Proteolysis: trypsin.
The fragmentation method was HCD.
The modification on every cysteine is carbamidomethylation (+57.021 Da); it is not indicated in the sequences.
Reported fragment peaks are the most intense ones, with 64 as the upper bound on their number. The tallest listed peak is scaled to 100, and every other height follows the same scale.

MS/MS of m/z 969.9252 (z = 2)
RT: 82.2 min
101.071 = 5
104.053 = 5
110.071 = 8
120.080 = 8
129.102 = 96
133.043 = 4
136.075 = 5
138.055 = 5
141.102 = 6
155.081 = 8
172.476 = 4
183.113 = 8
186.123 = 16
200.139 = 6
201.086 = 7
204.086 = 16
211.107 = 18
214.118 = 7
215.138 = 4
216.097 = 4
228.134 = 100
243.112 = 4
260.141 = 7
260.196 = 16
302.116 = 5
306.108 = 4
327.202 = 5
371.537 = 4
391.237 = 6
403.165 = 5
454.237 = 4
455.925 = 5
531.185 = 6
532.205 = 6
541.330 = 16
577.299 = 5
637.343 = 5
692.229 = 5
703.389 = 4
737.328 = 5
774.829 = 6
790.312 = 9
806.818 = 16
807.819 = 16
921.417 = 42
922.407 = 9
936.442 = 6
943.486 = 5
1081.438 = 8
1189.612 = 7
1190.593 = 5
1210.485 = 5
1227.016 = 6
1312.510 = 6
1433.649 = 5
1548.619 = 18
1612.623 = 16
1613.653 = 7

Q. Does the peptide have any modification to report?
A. The answer is yes: oxidation on M6.

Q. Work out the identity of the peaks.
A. 260.20: y2 +KL, 391.24: y3 +M, 577.30: y5 +GE, 737.33: y6 +C, 921.42: y8 +PS, 1081.44: y9 +C, 1210.49: y10 +E, 1612.62: y14, 806.82: y14²⁺, 228.13: b2 +LN, 327.20: b3 +V, 1548.62: b14, 774.83: y14-CH4SO²⁺, 211.11: b2-NH3, 200.14: a2, 155.08: int PG, 186.12: int NV-CO, 214.12: int NV, 260.14: int MK, 302.12: int PGM[Oxidation], 306.11: int GM[Oxidation]T, 403.17: int PGM[Oxidation]T, 531.19: int PSCGE, 532.21: int PGM[Oxidation]TE, 104.05: imm(M), 133.04: imm(C(cam))

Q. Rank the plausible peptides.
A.
1. LNVPGM[Oxidation]TECPSCGEMKL (confidence 98%)

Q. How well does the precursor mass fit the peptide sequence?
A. The calculated m/z equals 969.9250; accordingly, the error equals +0.2 ppm.

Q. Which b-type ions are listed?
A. b2, b3 and b14.

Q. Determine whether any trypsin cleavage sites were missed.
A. 1 left uncut: after K16.